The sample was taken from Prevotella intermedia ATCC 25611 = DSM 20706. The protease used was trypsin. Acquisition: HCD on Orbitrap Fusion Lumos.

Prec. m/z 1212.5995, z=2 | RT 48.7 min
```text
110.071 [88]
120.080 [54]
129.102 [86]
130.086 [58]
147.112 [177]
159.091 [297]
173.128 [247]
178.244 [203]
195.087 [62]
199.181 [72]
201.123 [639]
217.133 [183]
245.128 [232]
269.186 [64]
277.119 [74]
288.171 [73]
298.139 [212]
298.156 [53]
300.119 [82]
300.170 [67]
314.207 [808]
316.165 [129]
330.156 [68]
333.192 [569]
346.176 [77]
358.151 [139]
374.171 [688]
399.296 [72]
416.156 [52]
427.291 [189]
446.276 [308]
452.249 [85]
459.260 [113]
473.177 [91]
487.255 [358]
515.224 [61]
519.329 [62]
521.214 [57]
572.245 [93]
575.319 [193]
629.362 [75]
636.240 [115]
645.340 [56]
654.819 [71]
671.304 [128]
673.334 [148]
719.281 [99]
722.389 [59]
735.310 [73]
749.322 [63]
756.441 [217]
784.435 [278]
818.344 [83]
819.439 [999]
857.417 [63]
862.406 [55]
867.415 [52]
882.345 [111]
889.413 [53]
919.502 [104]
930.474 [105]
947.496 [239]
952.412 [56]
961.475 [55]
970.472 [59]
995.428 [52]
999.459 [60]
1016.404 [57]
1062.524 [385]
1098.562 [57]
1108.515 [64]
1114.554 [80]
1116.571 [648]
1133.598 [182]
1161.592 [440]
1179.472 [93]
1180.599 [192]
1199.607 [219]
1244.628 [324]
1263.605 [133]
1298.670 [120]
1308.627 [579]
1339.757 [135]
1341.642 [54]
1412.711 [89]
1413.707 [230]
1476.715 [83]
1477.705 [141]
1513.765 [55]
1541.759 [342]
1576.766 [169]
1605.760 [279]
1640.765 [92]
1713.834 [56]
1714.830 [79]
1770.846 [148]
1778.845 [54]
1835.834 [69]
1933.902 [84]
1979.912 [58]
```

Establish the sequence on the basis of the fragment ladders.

For the precursor at m/z 1212.5995 in charge state 2+, the neutral mass is 2423.184 Da.

y ions, from the C-terminus, starting at water plus a proton (19.018):
y1 147.112: +128.094 = K
y2 333.192: +186.080 = W
y3 446.276: +113.084 = L/I
y4 575.319: +129.043 = E
y5 722.389: +147.070 = F
y6 819.439: +97.050 = P
y 1116.571: +297.132 = a gap of unknown composition
y 1263.605: +147.034 = M(+15.99)
y 1477.705: +214.100 = a gap that fits D + V (order open)
y 1640.765: +163.060 = Y
Last y ion to MH+: 783.43 = a gap of unknown composition

For the b series, read from the N-terminus and start from a proton (1.007):
b2 201.123: +200.116 = a gap that fits L/I + S, or T + V (order open)
b3 314.207: +113.084 = L/I
b4 427.291: +113.084 = L/I
b 784.435: +357.144 = a gap of unknown composition
b 947.496: +163.061 = Y
b 1062.524: +115.028 = D
b 1161.592: +99.068 = V
b 1308.627: +147.035 = M(+15.99)
b 1476.715: +168.088 = a gap that fits A + P (order open)
b 1605.760: +129.045 = E

So far the sequence reads [gap 200.116]LL[gap 357.144]YDVM[Oxidation][gap 168.088]EPFELWK, with masses in place of the unread parts. Read L as L or I.

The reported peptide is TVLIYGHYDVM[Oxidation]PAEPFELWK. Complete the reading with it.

TV accounts for the 200.116 gap (calc. 200.116).
YGH accounts for the 357.144 gap (calc. 357.144).
PA accounts for the 168.088 gap (calc. 168.090).
Its calculated mass is 2423.187 Da, and the precursor gives 2423.184.

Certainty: secure, 99%
Peak assignments:
immonium H 110.071
immonium F 120.080
y1-H2O 129.102
y1-NH3 130.086
y1 147.112
immonium W 159.091
a2 173.128
GH internal 195.087
b2 201.123
PF-CO internal 217.133
PF internal 245.128
FE internal 277.119
PAE internal 298.139
LW internal 300.170
b3 314.207
y2-NH3 316.165
y2 333.192
YGH internal 358.151
EPF internal 374.171
a4 399.296
HYD internal 416.156
b4 427.291
y3 446.276
GHYD internal 473.177
PFEL internal 487.255
HYDV internal 515.224
YGHY internal 521.214
y4 575.319
b6-H2O 629.362
b11++ 654.819
PAEPFE internal 671.304
y11-NH3++ 673.334
y5 722.389
a7 756.441
b7 784.435
y6 819.439
y14-CH4SO++ 857.417
y14++ 889.413
a8 919.502
y7-H2O 930.474
b8 947.496
y16++ 999.459
b9 1062.524
y9-H2O 1098.562
y9 1116.571
a10 1133.598
b10 1161.592
prec-CH4SO++ 1180.599
y10-CH4SO 1199.607
b11-CH4SO 1244.628
y10 1263.605
y11-CH4SO 1298.670
b11 1308.627
b13-CH4SO 1412.711
y12-CH4SO 1413.707
b13 1476.715
y12 1477.705
b14-CH4SO 1541.759
y13-CH4SO 1576.766
b14 1605.760
y13 1640.765
y14-CH4SO 1713.834
y14-CH4SO iso1 1714.830
y15-CH4SO 1770.846
y16-CH4SO 1933.902
y16-H2O 1979.912